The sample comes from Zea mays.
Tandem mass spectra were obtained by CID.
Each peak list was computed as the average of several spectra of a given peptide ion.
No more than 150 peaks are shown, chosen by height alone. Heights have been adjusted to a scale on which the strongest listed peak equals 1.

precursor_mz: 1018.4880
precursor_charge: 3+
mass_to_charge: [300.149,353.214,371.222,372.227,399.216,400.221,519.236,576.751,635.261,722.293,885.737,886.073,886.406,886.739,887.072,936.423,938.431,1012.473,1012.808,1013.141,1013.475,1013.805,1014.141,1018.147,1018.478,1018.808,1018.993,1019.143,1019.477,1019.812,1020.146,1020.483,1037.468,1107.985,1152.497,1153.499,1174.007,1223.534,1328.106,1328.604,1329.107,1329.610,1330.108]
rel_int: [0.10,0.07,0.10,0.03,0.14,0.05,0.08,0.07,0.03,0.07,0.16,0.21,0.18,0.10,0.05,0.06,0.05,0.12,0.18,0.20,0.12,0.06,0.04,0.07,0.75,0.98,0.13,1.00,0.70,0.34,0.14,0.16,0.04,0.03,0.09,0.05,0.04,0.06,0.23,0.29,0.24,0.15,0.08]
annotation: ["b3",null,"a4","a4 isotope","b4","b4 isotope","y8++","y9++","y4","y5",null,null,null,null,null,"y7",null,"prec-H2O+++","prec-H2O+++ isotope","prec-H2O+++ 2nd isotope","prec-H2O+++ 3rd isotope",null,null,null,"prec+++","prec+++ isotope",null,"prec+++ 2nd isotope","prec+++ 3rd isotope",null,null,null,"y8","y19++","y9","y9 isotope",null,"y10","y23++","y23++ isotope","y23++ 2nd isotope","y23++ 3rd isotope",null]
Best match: ELGVPIVMHDYLTGGFTAN[Deamidated]TTLSHYC[Carbamidomethyl]R
P(correct): 90%
Chemical formula: C135H205N35O42S2; Explained intensity: 76%; Cleavages seen: 9 of 26